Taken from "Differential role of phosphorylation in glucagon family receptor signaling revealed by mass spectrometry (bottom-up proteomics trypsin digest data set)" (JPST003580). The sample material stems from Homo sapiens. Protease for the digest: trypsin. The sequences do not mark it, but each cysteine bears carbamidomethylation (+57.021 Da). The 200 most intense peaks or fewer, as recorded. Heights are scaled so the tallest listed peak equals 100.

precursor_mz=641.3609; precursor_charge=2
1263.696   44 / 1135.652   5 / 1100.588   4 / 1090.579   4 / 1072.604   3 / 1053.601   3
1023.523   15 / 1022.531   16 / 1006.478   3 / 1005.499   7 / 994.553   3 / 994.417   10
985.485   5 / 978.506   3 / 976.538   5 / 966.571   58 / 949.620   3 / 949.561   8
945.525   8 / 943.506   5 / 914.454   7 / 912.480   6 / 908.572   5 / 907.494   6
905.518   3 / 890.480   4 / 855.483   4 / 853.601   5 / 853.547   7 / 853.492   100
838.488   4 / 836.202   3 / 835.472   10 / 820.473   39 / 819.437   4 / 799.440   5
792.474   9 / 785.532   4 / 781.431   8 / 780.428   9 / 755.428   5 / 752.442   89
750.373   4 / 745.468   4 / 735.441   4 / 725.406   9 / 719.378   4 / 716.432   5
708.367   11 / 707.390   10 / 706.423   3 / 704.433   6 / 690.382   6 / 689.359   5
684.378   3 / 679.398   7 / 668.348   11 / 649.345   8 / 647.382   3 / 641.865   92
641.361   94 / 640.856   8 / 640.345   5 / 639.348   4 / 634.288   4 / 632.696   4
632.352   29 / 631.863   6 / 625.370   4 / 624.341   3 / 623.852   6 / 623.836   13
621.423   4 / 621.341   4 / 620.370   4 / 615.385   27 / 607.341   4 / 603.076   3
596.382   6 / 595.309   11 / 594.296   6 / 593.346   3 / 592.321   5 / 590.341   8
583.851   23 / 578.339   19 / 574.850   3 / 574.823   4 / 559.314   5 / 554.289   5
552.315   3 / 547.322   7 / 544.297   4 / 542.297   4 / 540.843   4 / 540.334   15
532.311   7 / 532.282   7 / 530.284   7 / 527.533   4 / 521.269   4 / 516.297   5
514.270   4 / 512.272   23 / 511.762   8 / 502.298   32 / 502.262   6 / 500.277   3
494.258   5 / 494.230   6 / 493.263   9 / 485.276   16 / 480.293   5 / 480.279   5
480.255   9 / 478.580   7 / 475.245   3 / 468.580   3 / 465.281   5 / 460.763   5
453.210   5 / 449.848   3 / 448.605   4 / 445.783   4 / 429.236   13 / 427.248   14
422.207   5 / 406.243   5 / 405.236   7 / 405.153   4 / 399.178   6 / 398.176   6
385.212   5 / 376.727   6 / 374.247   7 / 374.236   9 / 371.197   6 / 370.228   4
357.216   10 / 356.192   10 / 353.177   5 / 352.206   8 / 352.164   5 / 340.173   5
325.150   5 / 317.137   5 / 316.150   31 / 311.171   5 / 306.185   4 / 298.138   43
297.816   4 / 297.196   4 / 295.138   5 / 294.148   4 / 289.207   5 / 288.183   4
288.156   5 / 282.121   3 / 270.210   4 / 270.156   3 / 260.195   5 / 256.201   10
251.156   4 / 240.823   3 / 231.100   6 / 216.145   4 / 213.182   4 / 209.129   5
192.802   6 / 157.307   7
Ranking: {"DSLLTHIQNLK": 0.99}
Monoisotopic mass: 1280.7089 Da; Backbone bonds with an ion: 9 of 10; Source protein: Transportin-3 (TNPO3, Q9Y5L0); Order not fixed by the main ion series: L10-K11
Peak identities: 260.195: y2 | 288.156: a3 | 298.138: b3-H2O | 316.150: b3 | 356.192: IQN internal | 357.216: y3-NH3 | 374.236: y3 | 376.727: y6++ | 427.248: y7++ | 429.236: b4 | 465.281: LLTH internal | 480.255: THIQ internal | 485.276: y4-NH3 | 502.298: y4 | 511.762: b9++ | 512.272: b5-H2O | 530.284: b5 | 540.334: y9++ | 559.314: b10-H2O++ | 574.850: y10-H2O++ | 583.851: y10++ | 615.385: y5 | 632.352: prec-H2O++ | 641.361: prec++ | 641.865: prec++ isotope | 752.442: y6 | 780.428: b7 | 781.431: b7 isotope | 835.472: y7-H2O | 853.492: y7 | 890.480: b8-H2O | 949.561: y8-NH3 | 966.571: y8 | 1005.499: b9-NH3 | 1022.531: b9